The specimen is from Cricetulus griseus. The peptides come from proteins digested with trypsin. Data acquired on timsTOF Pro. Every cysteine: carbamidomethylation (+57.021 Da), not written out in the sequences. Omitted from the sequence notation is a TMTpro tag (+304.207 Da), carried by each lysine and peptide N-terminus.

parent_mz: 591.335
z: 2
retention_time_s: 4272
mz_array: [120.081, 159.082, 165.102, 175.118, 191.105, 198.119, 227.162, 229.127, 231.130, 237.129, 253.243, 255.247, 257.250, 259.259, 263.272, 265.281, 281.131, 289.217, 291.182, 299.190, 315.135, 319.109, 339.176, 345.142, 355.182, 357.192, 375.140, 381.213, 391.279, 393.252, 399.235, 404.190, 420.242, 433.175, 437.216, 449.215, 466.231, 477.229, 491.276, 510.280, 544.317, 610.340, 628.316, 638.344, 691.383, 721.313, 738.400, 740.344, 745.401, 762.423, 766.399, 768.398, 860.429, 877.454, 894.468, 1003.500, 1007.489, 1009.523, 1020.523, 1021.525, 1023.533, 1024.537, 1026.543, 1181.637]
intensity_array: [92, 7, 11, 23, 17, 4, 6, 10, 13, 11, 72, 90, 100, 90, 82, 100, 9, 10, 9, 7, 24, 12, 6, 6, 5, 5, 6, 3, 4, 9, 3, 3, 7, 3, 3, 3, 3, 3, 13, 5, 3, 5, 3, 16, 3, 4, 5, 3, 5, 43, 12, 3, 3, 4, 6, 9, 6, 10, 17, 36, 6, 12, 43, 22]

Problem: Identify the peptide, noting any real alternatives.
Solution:
#1 DAFQQIR (99%)

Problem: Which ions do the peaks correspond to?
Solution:
175.12  y1
544.32  y4
691.38  y5
762.42  y6
420.24  b1
491.28  b2
638.34  b3
766.40  b4
894.47  b5
399.24  y3-NH3
745.40  y6-NH3
404.19  int. FQQ
120.08  imm(F)

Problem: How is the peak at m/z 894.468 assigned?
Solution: Ion: b5. m/z: 894.468. Corresponds to the first 5 residues (DAFQQ), charge 1+.

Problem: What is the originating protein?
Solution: Dipeptidyl peptidase 2 (Dpp7, G3IN86), residues 232 to 238; the same sequence is also encoded elsewhere (other genes: 1).